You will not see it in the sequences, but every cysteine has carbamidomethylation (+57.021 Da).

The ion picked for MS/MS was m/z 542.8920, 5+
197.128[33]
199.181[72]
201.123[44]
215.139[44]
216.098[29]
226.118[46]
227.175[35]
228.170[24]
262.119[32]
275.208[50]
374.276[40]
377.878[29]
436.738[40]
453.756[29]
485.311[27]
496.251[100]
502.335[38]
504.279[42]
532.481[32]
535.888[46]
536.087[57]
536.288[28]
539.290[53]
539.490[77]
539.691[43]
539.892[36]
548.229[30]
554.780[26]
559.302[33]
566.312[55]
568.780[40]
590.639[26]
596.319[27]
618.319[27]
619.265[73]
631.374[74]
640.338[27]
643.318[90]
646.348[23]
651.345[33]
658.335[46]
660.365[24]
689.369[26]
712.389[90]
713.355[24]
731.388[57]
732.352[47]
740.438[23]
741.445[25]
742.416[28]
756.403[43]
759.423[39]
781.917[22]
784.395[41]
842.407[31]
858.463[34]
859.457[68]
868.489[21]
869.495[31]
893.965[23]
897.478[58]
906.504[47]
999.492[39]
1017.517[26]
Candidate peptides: {"ELDRFIQDHLKPSPQFQEQVKK": "probable"}
Mods: none; Monoisotopic mass: 2709.4238 Da; Matched intensity: 44%; Bond coverage: 8 of 21; Organism: Homo sapiens; Residues the ladder does not order: E1-I6, Q7-S13, P14-Q15
Assigned peaks: 215.139 [a2+], 226.118 [internal PQ], 228.170 [internal VK], 275.208 [y2+], 374.276 [y3+], 377.878 [y9+++], 453.756 [y7++], 485.311 [y4-NH3+], 496.251 [b4-H2O+], 502.335 [y4+], 539.290 [precursor-H2O^5], 539.490 [precursor-NH3^5], 539.691 [precursor-NH3^5 iso1], 539.892 [precursor-NH3^5 iso2], 566.312 [y9++], 568.780 [b9-H2O++], 631.374 [y5+], 643.318 [b5-H2O+], 646.348 [y16+++], 651.345 [b16+++], 689.369 [b11-H2O++], 742.416 [y6-NH3+], 756.403 [b6-H2O+], 893.965 [b15-H2O++], 906.504 [y7+], 999.492 [b8-H2O+]

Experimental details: The biological source of the sample is Homo sapiens. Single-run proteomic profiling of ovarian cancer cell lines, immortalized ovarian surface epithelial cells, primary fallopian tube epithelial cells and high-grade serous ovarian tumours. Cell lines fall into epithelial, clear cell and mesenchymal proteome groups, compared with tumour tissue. The proteins were cleaved with trypsin. Fragmentation = HCD.